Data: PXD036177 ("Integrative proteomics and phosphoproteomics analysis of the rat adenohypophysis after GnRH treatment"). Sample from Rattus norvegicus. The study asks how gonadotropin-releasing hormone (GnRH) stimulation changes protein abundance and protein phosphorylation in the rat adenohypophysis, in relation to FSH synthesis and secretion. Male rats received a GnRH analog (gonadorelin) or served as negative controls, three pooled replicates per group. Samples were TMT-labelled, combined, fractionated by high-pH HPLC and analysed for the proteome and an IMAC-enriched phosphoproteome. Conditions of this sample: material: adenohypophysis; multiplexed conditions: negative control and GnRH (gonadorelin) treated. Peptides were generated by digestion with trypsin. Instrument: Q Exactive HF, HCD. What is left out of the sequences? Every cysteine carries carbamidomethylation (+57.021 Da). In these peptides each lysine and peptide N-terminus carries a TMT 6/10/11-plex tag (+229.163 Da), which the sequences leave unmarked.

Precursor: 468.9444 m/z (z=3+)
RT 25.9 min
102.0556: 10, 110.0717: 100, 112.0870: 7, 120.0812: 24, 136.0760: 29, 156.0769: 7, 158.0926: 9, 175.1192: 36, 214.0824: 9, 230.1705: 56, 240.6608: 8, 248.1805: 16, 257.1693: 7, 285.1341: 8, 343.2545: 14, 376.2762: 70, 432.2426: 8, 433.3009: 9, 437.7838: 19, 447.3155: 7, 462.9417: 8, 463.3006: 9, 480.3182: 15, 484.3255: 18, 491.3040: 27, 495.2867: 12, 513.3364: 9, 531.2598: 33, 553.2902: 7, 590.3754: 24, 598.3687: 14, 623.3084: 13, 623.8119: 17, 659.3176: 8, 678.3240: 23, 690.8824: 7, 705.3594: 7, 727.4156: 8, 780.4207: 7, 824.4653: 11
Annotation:
110.07	imm. H
230.17	cleaved tag
175.12	y1
484.33	y4
480.32	b2
343.25	b1
598.37	y5
824.47	y7
102.06	imm. E
158.09	y1-NH3
240.66	b2²⁺
727.42	y6
462.94	precursor-H2O³⁺
112.09	imm. R-NH3
Peptide call: IHTPENPVIR
Estimated confidence: 99%
Error: +1.8 ppm; Matched intensity: 43%; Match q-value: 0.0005; Source protein: Lanosterol 14-alpha demethylase (Cyp51a1, Q64654); Protein positions: 488-497; Organism: Rattus norvegicus; Measured neutral mass: 1403.811 Da; Peptide ends: one end was not made by the enzyme; Residues whose order the peaks leave open: P7-I9